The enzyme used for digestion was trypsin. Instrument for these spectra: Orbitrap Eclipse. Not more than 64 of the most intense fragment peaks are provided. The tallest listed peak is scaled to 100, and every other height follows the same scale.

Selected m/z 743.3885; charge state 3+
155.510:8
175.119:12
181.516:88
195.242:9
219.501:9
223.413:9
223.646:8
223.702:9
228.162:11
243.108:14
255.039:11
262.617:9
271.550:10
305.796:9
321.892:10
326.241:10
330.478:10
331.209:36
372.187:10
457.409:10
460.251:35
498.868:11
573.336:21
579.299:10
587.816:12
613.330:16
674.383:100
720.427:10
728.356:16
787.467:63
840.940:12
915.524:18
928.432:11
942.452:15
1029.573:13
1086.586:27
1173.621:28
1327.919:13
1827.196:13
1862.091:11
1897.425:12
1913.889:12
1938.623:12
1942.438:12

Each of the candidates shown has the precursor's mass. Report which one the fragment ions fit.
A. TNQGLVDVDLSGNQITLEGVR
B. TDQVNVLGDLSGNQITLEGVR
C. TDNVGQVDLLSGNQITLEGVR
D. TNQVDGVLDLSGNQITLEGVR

Option A: TNQGLVDVDLSGNQITLEGVR. Matched b and y ions stand at 13 for A, 11 for B, 11 for C and 11 for D.

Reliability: 99%
Labelled peaks: 674.383 = y6, 787.467 = y7, 331.209 = y3, 460.251 = y4, 1173.621 = y11, 1086.586 = y10, 573.336 = y5, 915.524 = y8, 728.356 = b7, 613.330 = b6, 942.452 = b9, 243.108 = int. NQ, 1029.573 = y9, 175.119 = y1, 372.187 = int. LSGN